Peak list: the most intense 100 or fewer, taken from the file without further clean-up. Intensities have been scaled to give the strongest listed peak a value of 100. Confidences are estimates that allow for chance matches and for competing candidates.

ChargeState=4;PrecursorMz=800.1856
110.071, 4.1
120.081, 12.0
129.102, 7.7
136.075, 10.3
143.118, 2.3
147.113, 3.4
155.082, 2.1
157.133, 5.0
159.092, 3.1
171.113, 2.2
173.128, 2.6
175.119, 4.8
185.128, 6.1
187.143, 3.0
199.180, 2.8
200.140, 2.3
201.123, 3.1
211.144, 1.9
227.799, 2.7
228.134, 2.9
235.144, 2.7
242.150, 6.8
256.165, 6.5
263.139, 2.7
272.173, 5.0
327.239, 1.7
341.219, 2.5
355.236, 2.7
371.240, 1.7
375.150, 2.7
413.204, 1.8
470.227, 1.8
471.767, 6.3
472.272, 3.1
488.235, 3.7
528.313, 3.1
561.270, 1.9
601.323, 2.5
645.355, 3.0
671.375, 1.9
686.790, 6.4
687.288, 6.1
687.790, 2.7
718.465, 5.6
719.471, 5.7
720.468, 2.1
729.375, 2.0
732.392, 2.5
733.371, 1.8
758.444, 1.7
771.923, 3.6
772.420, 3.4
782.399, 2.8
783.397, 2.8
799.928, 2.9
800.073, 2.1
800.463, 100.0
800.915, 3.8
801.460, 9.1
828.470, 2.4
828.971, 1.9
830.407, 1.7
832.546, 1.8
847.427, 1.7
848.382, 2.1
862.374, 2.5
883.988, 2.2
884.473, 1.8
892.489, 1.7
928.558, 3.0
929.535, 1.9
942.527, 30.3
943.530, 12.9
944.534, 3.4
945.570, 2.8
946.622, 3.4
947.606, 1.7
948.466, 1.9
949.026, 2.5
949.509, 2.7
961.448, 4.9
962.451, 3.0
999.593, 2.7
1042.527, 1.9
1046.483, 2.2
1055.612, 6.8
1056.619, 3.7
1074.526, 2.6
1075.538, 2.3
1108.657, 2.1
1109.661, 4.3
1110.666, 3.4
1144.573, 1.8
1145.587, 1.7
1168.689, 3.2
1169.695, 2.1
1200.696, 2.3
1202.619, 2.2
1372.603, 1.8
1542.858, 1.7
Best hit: ALAVMSC[Carbamidomethyl]EVLQVLQLSDTAIIPISHHVPR
Confidence: confident
PTMs: carbamidomethylation on C7
Chemical formula: C141H237N39O41S2
Theoretical neutral mass: 3196.7101 Da
Mass error: +1.0 ppm
Explained intensity: 34%
Bond coverage: 18 of 28
Source protein: Coronin-7 (Coro7, Q9D2V7)
Protein positions: 319-347
Species: Mus musculus
Fragment ions:
mz,ion
110.07,imm(H)
157.13,a2
175.12,y1
185.13,b2
256.17,b3
272.17,y2
327.24,a4
341.22,int VLQ
355.24,b4
371.24,y3
375.15,int SDTA
471.77,y8^2
472.27,y8^2 13C
528.31,y9^2
645.36,y5
732.39,y6
771.92,y14^2
772.42,y14^2 13C
828.47,y15^2
828.97,y15^2 13C
862.37,b8
883.99,y16-NH3^2
892.49,y16^2
942.53,y8
943.53,y8 13C
944.53,y8 13C2
949.03,y17^2
961.45,b9
962.45,b9 13C
1055.61,y9
1056.62,y9 13C
1074.53,b10
1075.54,b10 13C
1168.69,y10
1169.70,y10 13C
1542.86,y14

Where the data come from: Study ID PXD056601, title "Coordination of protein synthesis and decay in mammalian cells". Taxonomy: Mus musculus. Enzyme used for proteolysis: trypsin. Instrument used: Orbitrap Exploris 480. Fragmentation used: HCD.